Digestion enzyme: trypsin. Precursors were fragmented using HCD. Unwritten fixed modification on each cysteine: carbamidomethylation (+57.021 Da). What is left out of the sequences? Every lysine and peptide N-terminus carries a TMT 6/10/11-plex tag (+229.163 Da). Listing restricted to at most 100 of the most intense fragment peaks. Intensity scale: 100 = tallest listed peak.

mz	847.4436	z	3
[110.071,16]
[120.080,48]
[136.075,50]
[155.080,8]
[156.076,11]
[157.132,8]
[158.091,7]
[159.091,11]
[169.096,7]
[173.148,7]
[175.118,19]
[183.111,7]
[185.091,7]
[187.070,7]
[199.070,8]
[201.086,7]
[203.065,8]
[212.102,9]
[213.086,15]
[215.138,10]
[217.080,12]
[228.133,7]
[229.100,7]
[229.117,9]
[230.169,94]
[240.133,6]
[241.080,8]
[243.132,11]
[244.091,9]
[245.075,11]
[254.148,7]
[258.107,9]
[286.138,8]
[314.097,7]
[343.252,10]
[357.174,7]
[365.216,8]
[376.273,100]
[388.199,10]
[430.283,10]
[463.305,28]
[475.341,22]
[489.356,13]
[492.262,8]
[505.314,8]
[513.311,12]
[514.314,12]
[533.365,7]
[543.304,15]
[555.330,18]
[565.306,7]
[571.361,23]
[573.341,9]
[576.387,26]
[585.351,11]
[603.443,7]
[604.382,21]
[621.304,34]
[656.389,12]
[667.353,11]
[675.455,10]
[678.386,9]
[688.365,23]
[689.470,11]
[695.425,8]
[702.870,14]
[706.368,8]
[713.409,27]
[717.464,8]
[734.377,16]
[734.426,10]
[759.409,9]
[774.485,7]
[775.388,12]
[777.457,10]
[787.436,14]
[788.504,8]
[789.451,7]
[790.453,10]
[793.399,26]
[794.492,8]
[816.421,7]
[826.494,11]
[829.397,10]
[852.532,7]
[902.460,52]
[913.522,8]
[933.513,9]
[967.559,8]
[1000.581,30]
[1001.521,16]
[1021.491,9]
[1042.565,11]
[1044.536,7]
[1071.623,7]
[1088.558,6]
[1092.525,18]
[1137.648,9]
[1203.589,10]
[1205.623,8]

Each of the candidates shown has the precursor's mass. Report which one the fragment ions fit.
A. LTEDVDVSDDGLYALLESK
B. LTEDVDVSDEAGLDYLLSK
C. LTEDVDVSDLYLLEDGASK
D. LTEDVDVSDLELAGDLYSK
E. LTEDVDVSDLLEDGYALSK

B - LTEDVDVSDEAGLDYLLSK. For the b and y ions, the match counts are 10 for A, 14 for B, 10 for C, 10 for D and 11 for E.

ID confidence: 99%
Peak labels: 376.273 (y1), 463.305 (y2), 576.387 (y3), 689.470 (y4), 852.532 (y5), 967.559 (y6), 343.252 (b1), 573.341 (b3), 688.365 (b4), 787.436 (b5), 902.460 (b6), 1001.521 (b7), 1088.558 (b8), 1203.589 (b9), 555.330 (b3-H2O), 258.107 (internal-EAG), 286.138 (internal-GLD), 357.174 (internal-AGLD), 136.075 (immonium Y), 230.169 (whole tag)